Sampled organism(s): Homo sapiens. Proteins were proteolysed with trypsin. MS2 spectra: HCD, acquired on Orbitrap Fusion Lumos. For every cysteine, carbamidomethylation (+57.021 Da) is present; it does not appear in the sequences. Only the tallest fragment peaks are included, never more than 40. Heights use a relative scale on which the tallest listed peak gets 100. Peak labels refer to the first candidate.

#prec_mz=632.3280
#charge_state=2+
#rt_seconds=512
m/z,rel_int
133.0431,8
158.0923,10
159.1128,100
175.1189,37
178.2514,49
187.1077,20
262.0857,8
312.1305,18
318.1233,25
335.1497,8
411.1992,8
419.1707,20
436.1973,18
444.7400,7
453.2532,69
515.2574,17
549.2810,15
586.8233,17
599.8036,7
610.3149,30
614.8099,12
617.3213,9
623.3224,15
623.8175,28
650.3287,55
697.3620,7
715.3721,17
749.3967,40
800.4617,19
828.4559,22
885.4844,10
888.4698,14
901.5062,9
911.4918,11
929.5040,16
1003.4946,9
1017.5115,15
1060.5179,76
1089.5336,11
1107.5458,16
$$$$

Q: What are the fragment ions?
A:
133.0431: imm C(cam)
158.0923: y1-NH3
159.1128: a2
175.1189: y1
187.1077: b2
262.0857: int. TC
318.1233: y2-NH3
335.1497: y2
419.1707: y3-NH3
436.1973: y3
444.7400: y7-NH3^2
453.2532: y7^2
515.2574: b5
549.2810: y4
623.3224: precursor-H2O^2
623.8175: precursor-NH3^2
650.3287: y5
697.3620: b7-H2O
715.3721: b7
749.3967: y6
800.4617: a8
828.4559: b8
888.4698: y7-NH3
901.5062: a9
911.4918: b9-H2O
929.5040: b9
1003.4946: y8-NH3
1060.5179: y9-NH3
1089.5336: b10

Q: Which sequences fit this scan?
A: SVGDRVTITCR 0.99

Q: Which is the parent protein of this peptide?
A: Immunoglobulin kappa light chain (P0DOX7), residues 14 to 24; it is shared, with other genes numbering 13.